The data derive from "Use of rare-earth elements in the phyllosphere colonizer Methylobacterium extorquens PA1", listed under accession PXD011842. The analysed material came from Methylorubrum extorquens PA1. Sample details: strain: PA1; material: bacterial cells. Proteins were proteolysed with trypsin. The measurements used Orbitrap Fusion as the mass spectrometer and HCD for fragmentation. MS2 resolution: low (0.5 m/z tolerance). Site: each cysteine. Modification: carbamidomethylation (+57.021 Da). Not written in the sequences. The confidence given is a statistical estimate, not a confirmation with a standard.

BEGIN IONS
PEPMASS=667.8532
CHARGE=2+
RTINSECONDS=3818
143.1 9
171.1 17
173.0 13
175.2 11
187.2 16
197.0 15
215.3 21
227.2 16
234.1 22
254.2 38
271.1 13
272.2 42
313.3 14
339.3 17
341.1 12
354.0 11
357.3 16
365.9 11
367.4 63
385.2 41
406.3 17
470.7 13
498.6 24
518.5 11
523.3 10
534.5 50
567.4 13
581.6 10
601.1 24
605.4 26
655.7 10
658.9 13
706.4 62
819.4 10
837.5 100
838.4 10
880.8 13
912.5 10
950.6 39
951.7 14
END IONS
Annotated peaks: y(2)+ = 234.1, y(4)+ = 406.3, y(6)+ = 534.5, y(7)+ = 605.4, y(8)+ = 706.4, y(8)++ = 354.0, y(9)+ = 837.5, y(10)+ = 950.6, b(2)+ = 171.1, b(3)+ = 272.2, b(4)+ = 385.2, b(5)+ = 498.6, y(9)-H2O+ = 819.4, b(3)-H2O+ = 254.2, b(4)-H2O+ = 367.4, a(2)+ = 143.1, a(4)+ = 357.3, precursor-H2O++ = 658.9, y(9)+ isotope = 838.4, y(10)+ isotope = 951.7
Leading candidate: GLTLIMTAGAGDSK, probability 0.99
Mods: none; Monoisotopic mass: 1333.6912 Da; Mass error: +0.5 ppm; Matched intensity: 70%; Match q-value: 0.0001